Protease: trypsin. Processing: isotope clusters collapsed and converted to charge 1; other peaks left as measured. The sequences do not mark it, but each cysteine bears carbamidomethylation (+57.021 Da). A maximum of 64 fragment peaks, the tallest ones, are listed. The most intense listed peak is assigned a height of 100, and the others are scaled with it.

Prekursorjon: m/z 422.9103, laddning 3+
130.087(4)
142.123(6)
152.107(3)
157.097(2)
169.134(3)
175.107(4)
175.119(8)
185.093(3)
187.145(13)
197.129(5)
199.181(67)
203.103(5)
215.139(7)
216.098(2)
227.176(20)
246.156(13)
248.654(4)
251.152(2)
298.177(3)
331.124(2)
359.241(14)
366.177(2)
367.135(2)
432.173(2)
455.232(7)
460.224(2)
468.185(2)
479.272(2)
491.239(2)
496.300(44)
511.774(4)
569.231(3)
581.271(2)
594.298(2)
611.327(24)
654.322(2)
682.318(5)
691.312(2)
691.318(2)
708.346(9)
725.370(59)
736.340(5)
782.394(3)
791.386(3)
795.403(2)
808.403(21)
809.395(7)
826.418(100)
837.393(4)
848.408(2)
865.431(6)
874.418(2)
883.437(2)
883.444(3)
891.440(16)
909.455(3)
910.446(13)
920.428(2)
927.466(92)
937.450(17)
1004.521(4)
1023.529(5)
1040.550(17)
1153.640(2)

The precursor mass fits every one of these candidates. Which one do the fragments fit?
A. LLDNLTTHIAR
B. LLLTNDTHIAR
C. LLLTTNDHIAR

(C)
Match counts for b and y ions: 8 for A, 10 for B and 12 for C.

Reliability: 99%
Peak labels: int. TT-CO at 175.11, y1+ at 175.12, int. TT-H2O at 185.09, int. LT-CO at 187.15, int. LT-H2O at 197.13, a2+ at 199.18, int. TT at 203.10, int. LT at 215.14, int. TN at 216.10, b2+ at 227.18, y2+ at 246.16, y4++ at 248.65, int. HI at 251.15, int. TND at 331.12, y3+ at 359.24, int. DHI at 366.18, int. NDH at 367.14, int. TTND at 432.17, y8-H2O++ at 455.23, int. TNDH at 468.19, y4-NH3+ at 479.27, y4+ at 496.30, y9-H2O++ at 511.77, y5-NH3+ at 594.30, y5+ at 611.33, y6-NH3+ at 708.35, y6+ at 725.37, y7-H2O+ at 808.40, y7-NH3+ at 809.40, y7+ at 826.42, y8-H2O+ at 909.46, y8-NH3+ at 910.45, y8+ at 927.47, y9-NH3+ at 1023.53, y9+ at 1040.55, y10+ at 1153.64